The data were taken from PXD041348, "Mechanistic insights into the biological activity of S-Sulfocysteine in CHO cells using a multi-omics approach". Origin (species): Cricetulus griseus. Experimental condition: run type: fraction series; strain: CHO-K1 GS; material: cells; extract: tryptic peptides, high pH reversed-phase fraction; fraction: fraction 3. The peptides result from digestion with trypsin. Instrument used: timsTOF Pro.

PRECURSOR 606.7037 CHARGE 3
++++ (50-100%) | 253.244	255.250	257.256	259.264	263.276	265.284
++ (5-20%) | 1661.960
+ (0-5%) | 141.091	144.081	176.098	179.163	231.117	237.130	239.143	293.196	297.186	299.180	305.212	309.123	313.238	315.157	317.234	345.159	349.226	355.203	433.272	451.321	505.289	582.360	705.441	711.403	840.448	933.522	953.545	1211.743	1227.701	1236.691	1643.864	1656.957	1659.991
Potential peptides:
* (tmtpro)-QK(tmtpro)LEEMK(tmtpro) (high)
Modified residues: a TMTpro tag on the N-terminus, a TMTpro tag on K2 and a TMTpro tag on K7
Formula: C62[13C]21H143N13[15N]6O22S
Error: -0.5 ppm
Bond coverage: 5 of 6
Precursor neutral mass: 1817.089 Da
Residues the ladder does not order: K2-L3
Annotation: 305.212: tag ion | 433.272: b1 | 451.321: y1 | 582.360: y2 | 711.403: y3 | 840.448: y4